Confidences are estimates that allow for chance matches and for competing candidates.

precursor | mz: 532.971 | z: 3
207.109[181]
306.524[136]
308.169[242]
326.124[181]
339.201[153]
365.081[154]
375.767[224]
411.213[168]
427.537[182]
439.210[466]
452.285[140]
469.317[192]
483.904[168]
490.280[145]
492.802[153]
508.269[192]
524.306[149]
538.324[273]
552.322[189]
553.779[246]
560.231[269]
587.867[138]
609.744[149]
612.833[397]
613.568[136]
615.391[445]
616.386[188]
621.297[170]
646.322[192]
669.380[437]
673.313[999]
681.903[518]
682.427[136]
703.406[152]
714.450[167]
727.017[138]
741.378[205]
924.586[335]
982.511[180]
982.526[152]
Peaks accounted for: a2 = 207.109; internal MGHL = 439.210; internal KNLL = 469.317; b5 = 560.231; y10++ = 587.867; b11++ = 612.833; y5 = 615.391; y11++ = 616.386; b12++ = 669.380; b6 = 673.313; y12++ = 681.903; y6 = 714.450; y8 = 924.586; b9 = 982.511
Suggested sequence: SFMGHLPIVKNLLQ (almost certain)
Mods: none; Elemental formula: C74H121N19O18S; Theoretical neutral mass: 1595.8858 Da; Explained intensity: 52%; Bonds covered: 9 of 13; Observed mass: 1595.891 Da; Residues the ladder does not order: S1-F2, P7-I8, K10-N11, L13-Q14

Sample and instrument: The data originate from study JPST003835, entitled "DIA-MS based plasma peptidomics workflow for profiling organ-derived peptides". Sample organism: Mus musculus. The peptides were not produced by a protease digestion step. Note that the instrument was timsTOF HT.